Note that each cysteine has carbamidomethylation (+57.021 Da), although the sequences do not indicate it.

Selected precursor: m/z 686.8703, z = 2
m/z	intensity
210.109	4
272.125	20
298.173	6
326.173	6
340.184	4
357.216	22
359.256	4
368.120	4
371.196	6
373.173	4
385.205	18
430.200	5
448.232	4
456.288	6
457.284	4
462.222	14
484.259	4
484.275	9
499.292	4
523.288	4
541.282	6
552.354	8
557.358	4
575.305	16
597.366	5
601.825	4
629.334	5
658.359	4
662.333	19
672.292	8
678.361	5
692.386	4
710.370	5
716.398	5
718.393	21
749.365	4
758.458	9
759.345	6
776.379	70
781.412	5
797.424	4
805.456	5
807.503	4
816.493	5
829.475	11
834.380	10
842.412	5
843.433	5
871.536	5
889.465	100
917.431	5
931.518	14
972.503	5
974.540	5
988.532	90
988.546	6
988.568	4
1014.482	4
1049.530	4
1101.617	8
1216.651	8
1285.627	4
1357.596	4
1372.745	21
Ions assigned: 462.222 -> y4, 575.305 -> y5 +L, 662.333 -> y6 +S, 776.379 -> y7 +N, 889.465 -> y8 +L, 988.532 -> y9 +V, 1101.617 -> y10 +I, 1216.651 -> y11 +D, 658.359 -> y12(2+) +V, 272.125 -> b3 +GVD, 385.205 -> b4 +I, 484.275 -> b5 +V, 597.366 -> b6 +L, 373.173 -> y3-H2O, 759.345 -> y7-NH3, 781.412 -> b8-NH3, 357.216 -> a4, 678.361 -> p-NH3(2+)
Rank 1: GVDIVLNSLAEDK
P(correct): 99%
PTMs: none
Elemental formula: C59H101N15O22
Calculated mass: 1371.7246 Da
Error: +1.1 ppm

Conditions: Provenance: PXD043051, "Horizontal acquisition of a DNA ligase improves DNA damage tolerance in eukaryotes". The specimen is from Adineta vaga. Conditions of this sample: material: whole animal soluble protein extract. The proteins underwent trypsin digestion. Instrument: timsTOF Pro.